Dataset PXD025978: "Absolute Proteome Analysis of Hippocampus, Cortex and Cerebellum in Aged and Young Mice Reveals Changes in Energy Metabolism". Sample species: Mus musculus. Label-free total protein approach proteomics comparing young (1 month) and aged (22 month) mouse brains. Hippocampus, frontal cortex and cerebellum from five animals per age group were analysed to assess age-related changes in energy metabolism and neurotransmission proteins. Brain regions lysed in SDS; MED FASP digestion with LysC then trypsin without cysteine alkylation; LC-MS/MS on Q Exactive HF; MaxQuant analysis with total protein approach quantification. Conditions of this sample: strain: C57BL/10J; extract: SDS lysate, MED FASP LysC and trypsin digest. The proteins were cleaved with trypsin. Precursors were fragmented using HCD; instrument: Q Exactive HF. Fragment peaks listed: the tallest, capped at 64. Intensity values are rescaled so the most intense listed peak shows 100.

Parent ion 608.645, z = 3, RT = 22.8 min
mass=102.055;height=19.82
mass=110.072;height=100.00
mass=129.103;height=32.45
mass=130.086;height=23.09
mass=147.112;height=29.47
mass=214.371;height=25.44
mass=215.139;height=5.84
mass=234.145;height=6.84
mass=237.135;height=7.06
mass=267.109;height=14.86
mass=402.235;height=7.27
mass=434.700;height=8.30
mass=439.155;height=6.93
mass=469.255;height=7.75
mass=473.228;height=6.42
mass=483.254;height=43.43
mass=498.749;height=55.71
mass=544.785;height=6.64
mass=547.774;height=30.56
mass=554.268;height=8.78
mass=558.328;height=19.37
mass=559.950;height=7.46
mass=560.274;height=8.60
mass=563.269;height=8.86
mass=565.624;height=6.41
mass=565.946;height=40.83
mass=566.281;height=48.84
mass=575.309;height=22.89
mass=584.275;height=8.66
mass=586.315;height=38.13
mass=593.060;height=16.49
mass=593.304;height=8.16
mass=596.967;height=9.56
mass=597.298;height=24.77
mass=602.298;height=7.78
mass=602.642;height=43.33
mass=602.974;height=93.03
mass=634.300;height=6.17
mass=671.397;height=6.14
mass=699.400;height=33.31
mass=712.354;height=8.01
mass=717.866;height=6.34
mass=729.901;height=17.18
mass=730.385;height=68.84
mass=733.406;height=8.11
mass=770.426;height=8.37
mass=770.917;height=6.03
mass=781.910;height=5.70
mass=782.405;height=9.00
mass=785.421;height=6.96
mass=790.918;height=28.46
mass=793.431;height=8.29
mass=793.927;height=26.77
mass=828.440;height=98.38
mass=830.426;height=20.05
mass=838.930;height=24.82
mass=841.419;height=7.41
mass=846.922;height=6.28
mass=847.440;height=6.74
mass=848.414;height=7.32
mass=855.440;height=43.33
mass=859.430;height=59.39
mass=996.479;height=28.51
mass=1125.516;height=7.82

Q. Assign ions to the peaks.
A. 147.112 y1, 234.145 y2, 402.235 y4, 558.328 y5, 730.385 y7, 859.430 y8, 996.479 y9, 498.749 y9++, 1125.516 y10, 563.269 y10++, 473.228 b4, 586.315 b5, 699.400 b6, 828.440 b7, 483.254 b8++, 547.774 b9++, 129.103 y1-H2O, 130.086 y1-NH3, 841.419 y8-H2O, 554.268 y10-H2O++, 602.642 prec-H2O+++, 602.974 prec-NH3+++, 267.109 int EH, 439.155 int HEGD, 102.055 immonium E, 110.072 immonium H

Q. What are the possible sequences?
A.
- QRGMIIEHEGDRPASK - almost certain